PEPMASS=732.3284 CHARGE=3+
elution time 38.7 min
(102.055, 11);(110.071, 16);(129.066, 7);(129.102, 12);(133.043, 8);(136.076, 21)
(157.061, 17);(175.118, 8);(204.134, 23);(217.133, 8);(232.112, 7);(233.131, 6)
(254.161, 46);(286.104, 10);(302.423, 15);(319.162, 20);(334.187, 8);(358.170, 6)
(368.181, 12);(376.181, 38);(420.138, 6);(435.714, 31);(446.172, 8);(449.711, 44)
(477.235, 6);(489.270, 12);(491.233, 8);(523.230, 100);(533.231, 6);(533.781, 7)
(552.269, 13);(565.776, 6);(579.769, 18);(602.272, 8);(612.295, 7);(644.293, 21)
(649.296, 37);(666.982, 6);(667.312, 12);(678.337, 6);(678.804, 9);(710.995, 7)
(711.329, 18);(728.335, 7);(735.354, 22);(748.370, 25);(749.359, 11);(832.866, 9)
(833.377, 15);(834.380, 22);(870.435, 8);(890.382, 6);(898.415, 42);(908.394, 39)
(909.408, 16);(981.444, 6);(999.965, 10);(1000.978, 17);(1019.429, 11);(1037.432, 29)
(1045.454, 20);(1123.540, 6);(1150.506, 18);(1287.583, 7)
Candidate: RPHETGGYM(+15.99)LEC(+57.02)VC(+57.02)LGN(+0.98)GK - very high
PTMs: oxidation on M9, carbamidomethylation on C12, carbamidomethylation on C14 and deamidation on N17 | Bond coverage: 13 of 18 | Source protein: Fibronectin (FN1, P02751) | Protein's organism: Homo sapiens
Ion assignments: 102.055 = Imm-E, 110.071 = Imm-H, 129.102 = y1-H2O, 133.043 = Imm-C(cam), 136.076 = Imm-Y, 204.134 = y2, 254.161 = b2, 319.162 = y3, 358.170 = y4-H2O, 368.181 = b7++, 376.181 = y4, 420.138 = int C(+57.02)VC(+57.02), 446.172 = int C(+57.02)LGN(+0.98), 449.711 = b8++, 489.270 = y5, 523.230 = b9++, 579.769 = b10++, 644.293 = b11++, 649.296 = y6, 678.337 = b6, 710.995 = parent-CH4SO+++, 711.329 = parent-CH4SO+++ iso1, 735.354 = b7, 748.370 = y7, 898.415 = b8, 908.394 = y8, 1019.429 = y9-H2O, 1037.432 = y9, 1045.454 = b9, 1150.506 = y10, 1287.583 = b11

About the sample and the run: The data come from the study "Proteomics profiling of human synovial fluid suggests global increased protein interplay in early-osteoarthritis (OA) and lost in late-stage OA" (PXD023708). organism=Homo sapiens. Sample details: material: synovial fluid; clinical group: knee osteoarthritis. Protease used: trypsin. Fragment spectra were generated by HCD and measured on Q Exactive HF-X.